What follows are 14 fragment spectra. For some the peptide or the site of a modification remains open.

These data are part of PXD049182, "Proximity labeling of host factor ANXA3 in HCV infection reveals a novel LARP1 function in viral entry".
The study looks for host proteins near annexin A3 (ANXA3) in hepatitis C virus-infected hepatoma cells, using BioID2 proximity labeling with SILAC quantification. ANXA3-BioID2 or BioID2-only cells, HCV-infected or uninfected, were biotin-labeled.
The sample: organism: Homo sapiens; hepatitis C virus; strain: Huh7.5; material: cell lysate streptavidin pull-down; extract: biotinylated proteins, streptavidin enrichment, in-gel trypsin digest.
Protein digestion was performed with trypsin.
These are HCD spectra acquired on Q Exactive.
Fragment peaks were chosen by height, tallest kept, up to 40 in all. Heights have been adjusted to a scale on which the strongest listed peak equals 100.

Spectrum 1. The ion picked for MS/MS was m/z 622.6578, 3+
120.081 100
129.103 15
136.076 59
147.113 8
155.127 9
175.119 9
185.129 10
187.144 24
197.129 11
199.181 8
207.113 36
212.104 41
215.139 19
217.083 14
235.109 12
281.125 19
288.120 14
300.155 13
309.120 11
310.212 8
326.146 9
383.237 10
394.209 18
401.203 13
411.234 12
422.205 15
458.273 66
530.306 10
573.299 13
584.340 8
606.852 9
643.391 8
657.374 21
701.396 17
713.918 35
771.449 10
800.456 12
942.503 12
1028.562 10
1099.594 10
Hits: {"AYSEALAAFGNGALFVEK(+8.01)": "90%"}
Marked peaks: 155.127 [y1 +K(+8.01)], 383.237 [y3 +VE], 530.306 [y4 +F], 643.391 [y5 +L], 771.449 [y7 +GA], 235.109 [b2 +AY], 207.113 [a2], 288.120 [int(SEA)], 401.203 [int(SEAL)], 120.081 [immonium F], 136.076 [immonium Y]

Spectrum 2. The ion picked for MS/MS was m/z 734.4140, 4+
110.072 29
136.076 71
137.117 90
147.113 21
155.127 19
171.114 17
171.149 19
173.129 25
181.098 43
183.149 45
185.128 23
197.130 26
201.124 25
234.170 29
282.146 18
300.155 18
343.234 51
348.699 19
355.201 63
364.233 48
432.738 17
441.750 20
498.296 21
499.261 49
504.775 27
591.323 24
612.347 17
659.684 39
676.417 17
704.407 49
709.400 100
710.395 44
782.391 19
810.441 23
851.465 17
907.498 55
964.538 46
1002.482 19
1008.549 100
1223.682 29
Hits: {"K(+8.01)PLPDHVSIVEPK(+8.01)DEILPTTPISEQK(+8.01)": "90%"}
Marked peaks: 155.127 [y1 +K(+8.01)], 499.261 [y4 +SEQ], 612.347 [y5 +I], 709.400 [y6 +P], 355.201 [y6 2+], 810.441 [y7 +T], 1008.549 [y9 +PT], 504.775 [y9 2+], 234.170 [b2 +K(+8.01)P], 348.699 [b6 2+], 441.750 [b8 2+ +VS], 498.296 [b9 2+ +I], 1223.682 [b11 +VE], 907.498 [b16 2+], 137.117 [y1-H2O], 432.738 [b8-H2O 2+], 173.129 [int(SI-CO)], 201.124 [int(SI)], 282.146 [int(PTT-H2O)], 300.155 [int(PTT)], 591.323 [int(PK(+8.01)DEI)], 704.407 [int(PK(+8.01)DEIL)], 110.072 [immonium H]

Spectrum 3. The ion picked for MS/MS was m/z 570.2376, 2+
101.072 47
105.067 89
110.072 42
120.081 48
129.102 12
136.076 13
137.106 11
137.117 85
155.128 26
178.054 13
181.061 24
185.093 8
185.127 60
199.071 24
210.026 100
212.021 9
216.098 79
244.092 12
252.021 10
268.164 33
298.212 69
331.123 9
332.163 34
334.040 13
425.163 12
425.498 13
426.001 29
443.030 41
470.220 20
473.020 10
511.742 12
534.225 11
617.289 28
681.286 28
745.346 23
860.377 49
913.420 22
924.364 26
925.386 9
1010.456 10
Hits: {"SQDQFSDM(+15.99)R(+10.01)": "99%"}
Marked peaks: 185.127 [y1 +R(+10.01)], 332.163 [y2 +M(+15.99)], 534.225 [y4 +SD], 681.286 [y5 +F], 924.364 [y7 +DQ], 216.098 [b2 +SQ], 331.123 [b3 +D], 268.164 [y2-CH4SO], 470.220 [y4-CH4SO], 617.289 [y5-CH4SO], 745.346 [y6-CH4SO], 860.377 [y7-CH4SO], 199.071 [b2-NH3], 101.072 [immonium Q], 120.081 [immonium F]

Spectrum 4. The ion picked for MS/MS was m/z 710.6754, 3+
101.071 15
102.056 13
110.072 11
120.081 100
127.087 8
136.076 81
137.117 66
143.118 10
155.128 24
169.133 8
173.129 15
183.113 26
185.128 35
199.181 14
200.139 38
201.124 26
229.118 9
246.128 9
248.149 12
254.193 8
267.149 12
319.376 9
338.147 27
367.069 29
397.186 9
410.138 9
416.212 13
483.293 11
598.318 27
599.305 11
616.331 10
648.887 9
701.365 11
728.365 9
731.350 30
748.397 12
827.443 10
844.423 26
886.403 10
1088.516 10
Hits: {"EHAPSIIFM(+15.99)DEIDSIGSSR(+10.01)": "90%"}
Marked peaks: 185.128 [y1 +R(+10.01)], 416.212 [y4 +GSS], 616.331 [y6 +SI], 731.350 [y7 +D], 1088.516 [y10 +DEI], 338.147 [b3 +EHA], 748.397 [b7], 886.403 [b16 2+], 598.318 [y6-H2O], 599.305 [y6-NH3], 102.056 [a1], 410.138 [int(FM(+15.99)D)], 110.072 [immonium H], 120.081 [immonium F]

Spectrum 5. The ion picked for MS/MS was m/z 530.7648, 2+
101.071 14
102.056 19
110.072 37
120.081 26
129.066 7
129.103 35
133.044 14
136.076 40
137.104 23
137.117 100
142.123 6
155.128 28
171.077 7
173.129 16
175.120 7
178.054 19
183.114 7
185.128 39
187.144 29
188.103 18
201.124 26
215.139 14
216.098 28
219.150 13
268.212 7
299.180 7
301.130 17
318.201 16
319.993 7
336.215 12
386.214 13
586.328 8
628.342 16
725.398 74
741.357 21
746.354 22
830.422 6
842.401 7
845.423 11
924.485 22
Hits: {"NTVC(+57.02)SLSSGK(+8.01)": "99%"}
Marked peaks: 155.128 [y1 +K(+8.01)], 299.180 [y3 +SG], 386.214 [y4 +S], 586.328 [y6 +SL], 746.354 [y7 +C(+57.02)], 845.423 [y8 +V], 216.098 [b2 +NT], 137.117 [y1-H2O], 188.103 [a2], 133.044 [immonium C(cam)]

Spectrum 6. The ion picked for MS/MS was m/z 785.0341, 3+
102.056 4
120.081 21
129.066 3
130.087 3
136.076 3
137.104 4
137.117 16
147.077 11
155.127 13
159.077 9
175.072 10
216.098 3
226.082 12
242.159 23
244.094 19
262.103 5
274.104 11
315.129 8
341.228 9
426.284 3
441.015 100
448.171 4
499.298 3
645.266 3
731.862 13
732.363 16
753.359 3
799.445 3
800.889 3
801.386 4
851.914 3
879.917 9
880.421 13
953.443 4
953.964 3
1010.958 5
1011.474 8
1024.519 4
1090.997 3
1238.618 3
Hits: {"SSSADFGTFNTSQSHQTASAVSK(+8.01)": "99%"}
Marked peaks: 155.127 [y1 +K(+8.01)], 242.159 [y2 +S], 341.228 [y3 +V], 499.298 [y5 +SA], 799.445 [y8 +QTA], 1238.618 [y12], 800.889 [y15 2+ +FNT], 879.917 [y17 2+ +GT], 1010.958 [y19 2+ +DF], 175.072 [b2 +SS], 262.103 [b3 +S], 448.171 [b5 +AD], 137.117 [y1-H2O], 244.094 [b3-H2O], 315.129 [b4-H2O], 1090.997 [b22-H2O 2+], 147.077 [a2], 274.104 [int(SAD)], 120.081 [immonium F], 801.386 [y15 2+ M+1], 880.421 [y17 2+ M+1]

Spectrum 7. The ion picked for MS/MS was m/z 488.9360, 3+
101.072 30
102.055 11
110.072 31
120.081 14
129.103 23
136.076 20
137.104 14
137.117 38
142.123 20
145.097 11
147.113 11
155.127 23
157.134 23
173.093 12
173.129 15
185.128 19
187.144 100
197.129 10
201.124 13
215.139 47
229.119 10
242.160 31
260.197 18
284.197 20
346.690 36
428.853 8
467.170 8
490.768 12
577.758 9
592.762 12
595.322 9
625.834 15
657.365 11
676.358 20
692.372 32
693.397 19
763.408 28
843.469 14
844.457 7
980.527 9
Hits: {"ITAAQHSVTGSAVSK(+8.01)": "99%"}
Marked peaks: 155.127 [y1 +K(+8.01)], 242.160 [y2 +S], 657.365 [y7], 843.469 [y9 +SV], 980.527 [y10 +H], 490.768 [y10 2+], 625.834 [y13 2+ +AAQ], 676.358 [y14 2+ +T], 215.139 [b2 +IT], 137.117 [y1-H2O], 197.129 [b2-H2O], 187.144 [a2], 101.072 [immonium Q], 110.072 [immonium H]

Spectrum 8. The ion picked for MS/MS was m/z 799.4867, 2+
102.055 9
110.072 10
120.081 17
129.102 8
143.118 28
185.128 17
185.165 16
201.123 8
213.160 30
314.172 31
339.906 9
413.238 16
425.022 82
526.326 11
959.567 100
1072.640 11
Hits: {"VLEALLPLK(+8.01)GLEER(+10.01)": "90%"}
Marked peaks: 185.128 [y1 +R(+10.01)], 314.172 [y2 +E], 959.567 [y8], 1072.640 [y9 +L], 213.160 [b2 +VL], 413.238 [b4 +EA], 526.326 [b5 +L], 185.165 [a2], 102.055 [immonium E]

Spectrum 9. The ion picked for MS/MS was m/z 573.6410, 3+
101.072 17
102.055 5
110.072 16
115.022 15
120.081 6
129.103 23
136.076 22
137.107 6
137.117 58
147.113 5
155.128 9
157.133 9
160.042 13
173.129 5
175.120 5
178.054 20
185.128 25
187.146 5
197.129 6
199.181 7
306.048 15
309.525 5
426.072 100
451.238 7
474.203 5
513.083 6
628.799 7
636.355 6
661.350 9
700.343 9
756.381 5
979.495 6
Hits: {"K(+8.01)ALAAGGYDVEK(+8.01)NNSR(+10.01)": "90%"}
Marked peaks: 185.128 [y1 +R(+10.01)], 636.355 [y5], 979.495 [y8 +DVE], 628.799 [y11 2+ +GGY], 756.381 [y14 2+ +LAA], 102.055 [immonium E], 136.076 [immonium Y]

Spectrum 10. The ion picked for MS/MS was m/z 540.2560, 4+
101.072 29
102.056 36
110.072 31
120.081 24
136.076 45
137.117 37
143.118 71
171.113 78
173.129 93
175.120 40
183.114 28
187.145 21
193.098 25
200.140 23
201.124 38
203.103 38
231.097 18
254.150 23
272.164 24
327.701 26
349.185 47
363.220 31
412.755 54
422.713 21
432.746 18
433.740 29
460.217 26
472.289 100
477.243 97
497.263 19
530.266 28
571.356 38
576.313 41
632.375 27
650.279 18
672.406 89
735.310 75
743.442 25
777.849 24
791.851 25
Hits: {"TEELNKEVASNSELVQSSR + a calcium ion in place of two protons (+37.947 Da) (site open)": "40%", "another sequence or form": "60%"}
Marked peaks: 175.120 [y1 +R], 349.185 [y3 +SS], 477.243 [y4 +Q], 576.313 [y5 +V], 231.097 [b2 +TE], 735.310 [b13 2+], 791.851 [b14 2+ +L], 460.217 [y4-NH3], 203.103 [a2], 101.072 [immonium Q], 102.056 [immonium E]

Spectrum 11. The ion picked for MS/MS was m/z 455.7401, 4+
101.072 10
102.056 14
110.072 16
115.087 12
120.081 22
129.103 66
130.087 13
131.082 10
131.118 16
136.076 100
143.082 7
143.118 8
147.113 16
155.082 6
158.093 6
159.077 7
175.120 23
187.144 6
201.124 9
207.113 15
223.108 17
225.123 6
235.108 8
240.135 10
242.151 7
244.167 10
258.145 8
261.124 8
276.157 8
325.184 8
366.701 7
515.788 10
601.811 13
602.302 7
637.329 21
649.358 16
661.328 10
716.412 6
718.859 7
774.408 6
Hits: {"LQAAYAGDK(+57.02)ADDIQKR": "15%", "LQAAYAGDKADDIQK(+57.02)R": "10%", "LQAAYAGDKADD(+57.02)IQKR": "5%", "another sequence or form": "70%"}
The doubt is over which residue is modified.
Marked peaks for the leading candidate: 175.120 [y1 +R], 774.408 [y6], 515.788 [y8 2+ +K(+57.02)A], 601.811 [y10 2+ +GD], 637.329 [y11 2+ +A], 718.859 [y12 2+ +Y], 242.151 [b2 +LQ], 158.093 [y1-NH3], 225.123 [b2-NH3], 101.072 [immonium Q], 136.076 [immonium Y]

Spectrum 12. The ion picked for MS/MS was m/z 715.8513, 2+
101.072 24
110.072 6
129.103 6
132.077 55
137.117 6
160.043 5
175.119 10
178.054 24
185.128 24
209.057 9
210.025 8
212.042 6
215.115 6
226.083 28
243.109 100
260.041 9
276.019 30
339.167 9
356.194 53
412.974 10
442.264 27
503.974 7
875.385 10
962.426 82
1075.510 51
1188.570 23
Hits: {"NQLLSC(+57.02)SADGTVR(+10.01)": "99%"}
Marked peaks: 185.128 [y1 +R(+10.01)], 442.264 [y4 +GTV], 875.385 [y8], 962.426 [y9 +S], 1075.510 [y10 +L], 243.109 [b2 +NQ], 356.194 [b3 +L], 226.083 [b2-NH3], 339.167 [b3-NH3], 215.115 [a2], 101.072 [immonium Q]

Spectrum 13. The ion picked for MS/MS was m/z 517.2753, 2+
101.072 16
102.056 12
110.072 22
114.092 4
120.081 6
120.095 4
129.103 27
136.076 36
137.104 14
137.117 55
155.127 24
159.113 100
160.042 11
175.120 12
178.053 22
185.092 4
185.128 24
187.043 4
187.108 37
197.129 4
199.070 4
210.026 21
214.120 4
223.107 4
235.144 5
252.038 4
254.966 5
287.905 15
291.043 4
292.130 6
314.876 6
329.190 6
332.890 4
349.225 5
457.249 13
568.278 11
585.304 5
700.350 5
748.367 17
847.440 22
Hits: {"SVVYQQSSK(+8.01)": "99%"}
Marked peaks: 155.127 [y1 +K(+8.01)], 329.190 [y3 +SS], 457.249 [y4 +Q], 585.304 [y5 +Q], 748.367 [y6 +Y], 847.440 [y7 +V], 187.108 [b2 +SV], 137.117 [y1-H2O], 568.278 [y5-NH3], 159.113 [a2], 292.130 [int(YQ)], 101.072 [immonium Q], 136.076 [immonium Y]

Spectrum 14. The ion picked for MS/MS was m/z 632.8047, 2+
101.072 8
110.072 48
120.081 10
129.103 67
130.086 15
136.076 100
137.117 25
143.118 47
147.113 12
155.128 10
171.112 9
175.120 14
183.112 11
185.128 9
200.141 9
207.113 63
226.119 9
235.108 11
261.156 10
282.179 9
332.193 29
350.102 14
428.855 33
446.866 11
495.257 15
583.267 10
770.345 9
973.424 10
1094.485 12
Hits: {"VADM(+31.99)ALHYANK": "90%"}
Marked peaks: 147.113 [y1 +K], 261.156 [y2 +N], 332.193 [y3 +A], 495.257 [y4 +Y], 1094.485 [y9], 583.267 [y10 2+ +A], 171.112 [b2 +VA], 770.345 [b7], 129.103 [y1-H2O], 130.086 [y1-NH3], 143.118 [a2], 185.128 [int(AL)], 207.113 [int(YA-CO)], 235.108 [int(YA)], 350.102 [int(ADM(+31.99))], 110.072 [immonium H], 136.076 [immonium Y]